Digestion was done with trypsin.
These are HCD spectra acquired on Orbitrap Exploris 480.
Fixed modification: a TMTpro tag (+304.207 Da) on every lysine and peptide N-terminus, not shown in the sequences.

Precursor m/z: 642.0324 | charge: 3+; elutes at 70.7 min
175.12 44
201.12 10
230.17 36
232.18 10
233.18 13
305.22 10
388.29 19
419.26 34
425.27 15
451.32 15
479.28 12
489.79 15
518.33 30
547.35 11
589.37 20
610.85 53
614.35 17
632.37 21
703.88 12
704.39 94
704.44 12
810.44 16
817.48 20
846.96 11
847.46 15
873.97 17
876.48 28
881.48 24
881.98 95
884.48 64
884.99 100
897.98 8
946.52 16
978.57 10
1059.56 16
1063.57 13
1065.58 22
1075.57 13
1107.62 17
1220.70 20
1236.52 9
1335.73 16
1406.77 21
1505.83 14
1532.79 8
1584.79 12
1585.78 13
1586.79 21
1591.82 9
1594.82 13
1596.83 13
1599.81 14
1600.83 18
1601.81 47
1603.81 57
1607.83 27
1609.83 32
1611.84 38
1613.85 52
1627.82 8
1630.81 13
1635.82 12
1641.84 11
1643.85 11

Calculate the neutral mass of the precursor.
1923.075 Da, calculated as (m/z − 1.00728) × 3.

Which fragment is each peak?
y(1)+ = 175.12, intact tag = 305.22, b(1)+ = 419.26, y(4)++ = 425.27, y(5)++ = 489.79, b(2)+ = 518.33, b(3)+ = 589.37, y(7)++ = 610.85, y(9)++ = 703.88, b(4)+ = 704.39, y(3)-NH3+ = 704.44, b(5)+ = 817.48, b(6)+ = 946.52, y(5)+ = 978.57, b(7)+ = 1075.57, y(6)+ = 1107.62, y(7)+ = 1220.70, y(8)+ = 1335.73, y(9)+ = 1406.77, y(10)+ = 1505.83

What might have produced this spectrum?
1. NVADLEEQNKR | 0.99